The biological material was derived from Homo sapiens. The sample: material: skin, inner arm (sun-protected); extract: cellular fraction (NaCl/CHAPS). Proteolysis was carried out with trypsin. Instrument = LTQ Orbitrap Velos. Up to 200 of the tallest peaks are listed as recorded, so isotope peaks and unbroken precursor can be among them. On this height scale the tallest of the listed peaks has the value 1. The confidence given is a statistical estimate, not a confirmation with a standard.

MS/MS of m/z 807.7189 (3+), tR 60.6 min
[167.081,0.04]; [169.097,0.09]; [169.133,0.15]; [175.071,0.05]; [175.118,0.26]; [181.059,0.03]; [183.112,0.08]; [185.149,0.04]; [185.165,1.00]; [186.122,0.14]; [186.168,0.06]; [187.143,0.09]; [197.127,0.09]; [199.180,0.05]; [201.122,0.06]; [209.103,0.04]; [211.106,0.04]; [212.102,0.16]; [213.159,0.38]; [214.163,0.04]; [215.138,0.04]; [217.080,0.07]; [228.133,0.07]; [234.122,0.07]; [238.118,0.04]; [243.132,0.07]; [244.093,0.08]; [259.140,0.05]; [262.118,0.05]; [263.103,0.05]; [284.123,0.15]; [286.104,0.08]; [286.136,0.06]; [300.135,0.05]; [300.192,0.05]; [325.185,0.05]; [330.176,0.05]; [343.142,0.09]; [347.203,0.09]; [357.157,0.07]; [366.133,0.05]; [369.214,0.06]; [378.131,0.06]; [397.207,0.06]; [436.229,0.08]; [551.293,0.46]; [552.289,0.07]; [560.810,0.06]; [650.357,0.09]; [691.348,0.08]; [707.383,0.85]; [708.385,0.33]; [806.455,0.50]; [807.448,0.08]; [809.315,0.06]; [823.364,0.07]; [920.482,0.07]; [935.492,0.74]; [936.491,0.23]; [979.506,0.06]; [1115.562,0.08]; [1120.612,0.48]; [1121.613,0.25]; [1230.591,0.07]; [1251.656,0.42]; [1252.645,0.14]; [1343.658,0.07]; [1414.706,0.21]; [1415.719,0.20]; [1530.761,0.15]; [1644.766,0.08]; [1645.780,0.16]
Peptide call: LVSSENFDDYMK(+57.02)EVGVGFATR - 0.90
Chemical formula: C106H161N27O36S; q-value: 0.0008; Species: Homo sapiens; Neutral mass: 2420.135 Da; Order not shown by the fragments: L1-V2, S4-F7, E13-V14, G17-F18, A19-T20
Assigned peaks: 175.118: y1, 347.203: y3, 551.293: y5, 650.357: y6, 707.383: y7, 935.492: y9, 1120.612: y10, 560.810: y10^2, 1251.656: y11, 1414.706: y12, 1644.766: y14, 213.159: b2, 300.192: b3, 259.140: y2-NH3, 330.176: y3-NH3, 552.289: y10-NH3^2, 369.214: b4-H2O, 185.165: a2, 175.071: int(SS), 217.080: int(SE), 234.122: int(NF-CO), 244.093: int(EN), 262.118: int(NF), 263.103: int(FD), 378.131: int(FDD), 186.168: a2+i, 214.163: b2+i, 708.385: y7+i, 936.491: y9+i, 1121.613: y10+i, 1415.719: y12+i